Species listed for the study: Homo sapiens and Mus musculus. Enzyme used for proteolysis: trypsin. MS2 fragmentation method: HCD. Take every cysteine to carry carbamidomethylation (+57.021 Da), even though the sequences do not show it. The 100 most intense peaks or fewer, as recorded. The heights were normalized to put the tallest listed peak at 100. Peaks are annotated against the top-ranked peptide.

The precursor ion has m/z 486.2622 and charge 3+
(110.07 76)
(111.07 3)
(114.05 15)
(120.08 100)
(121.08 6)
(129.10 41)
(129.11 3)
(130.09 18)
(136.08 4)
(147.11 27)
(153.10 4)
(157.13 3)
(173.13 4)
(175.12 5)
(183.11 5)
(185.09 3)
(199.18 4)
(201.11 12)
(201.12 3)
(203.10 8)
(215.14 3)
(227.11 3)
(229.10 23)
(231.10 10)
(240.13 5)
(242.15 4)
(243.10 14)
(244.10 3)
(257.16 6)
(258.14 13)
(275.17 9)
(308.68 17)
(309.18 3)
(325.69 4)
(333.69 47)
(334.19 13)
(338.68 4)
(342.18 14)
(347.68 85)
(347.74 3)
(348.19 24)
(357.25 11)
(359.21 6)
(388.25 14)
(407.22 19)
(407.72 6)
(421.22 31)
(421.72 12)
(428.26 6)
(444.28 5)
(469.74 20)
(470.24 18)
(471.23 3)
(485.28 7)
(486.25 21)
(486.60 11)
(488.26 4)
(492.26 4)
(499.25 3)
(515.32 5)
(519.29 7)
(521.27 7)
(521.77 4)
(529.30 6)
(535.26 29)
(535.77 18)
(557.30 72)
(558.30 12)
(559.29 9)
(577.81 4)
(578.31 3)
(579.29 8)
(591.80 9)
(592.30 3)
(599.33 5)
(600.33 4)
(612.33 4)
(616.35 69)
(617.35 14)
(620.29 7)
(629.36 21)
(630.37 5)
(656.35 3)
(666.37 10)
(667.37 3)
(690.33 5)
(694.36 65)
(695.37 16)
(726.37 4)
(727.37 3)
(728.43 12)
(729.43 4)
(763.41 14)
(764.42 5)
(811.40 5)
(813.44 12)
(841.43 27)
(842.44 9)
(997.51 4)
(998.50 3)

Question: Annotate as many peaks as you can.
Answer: 147.11 -> y1+ +K | 275.17 -> y2+ +Q | 388.25 -> y3+ +L | 519.29 -> y4+ +M | 616.35 -> y5+ +P | 308.68 -> y5++ | 763.41 -> y6+ +F | 428.26 -> b4+ | 557.30 -> b5+ +E | 694.36 -> b6+ +H | 347.68 -> b6++ | 841.43 -> b7+ +F | 421.22 -> b7++ | 469.74 -> b8++ +P | 535.26 -> b9++ +M | 591.80 -> b10++ +L | 129.10 -> y1-H2O+ | 130.09 -> y1-NH3+ | 257.16 -> y2-H2O+ | 258.14 -> y2-NH3+ | 599.33 -> y5-NH3+ | 227.11 -> b2-NH3+ | 338.68 -> b6-H2O++ | 666.37 -> a6+ | 813.44 -> a7+ | 201.11 -> internal-PM-CO | 229.10 -> internal-PM | 242.15 -> internal-LQ | 342.18 -> internal-PML | 470.24 -> internal-PMLQ | 110.07 -> immonium H | 120.08 -> immonium F | 129.11 -> immonium R | 111.07 -> immonium H 13C | 121.08 -> immonium F 13C | 309.18 -> y5++ 13C | 348.19 -> b6++ 13C | 421.72 -> b7++ 13C | 535.77 -> b9++ 13C | 558.30 -> b5+ 13C | 592.30 -> b10++ 13C | 617.35 -> y5+ 13C | 667.37 -> a6+ 13C | 695.37 -> b6+ 13C | 842.44 -> b7+ 13C

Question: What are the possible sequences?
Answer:
1. SRALEHFPMLQK | 0.99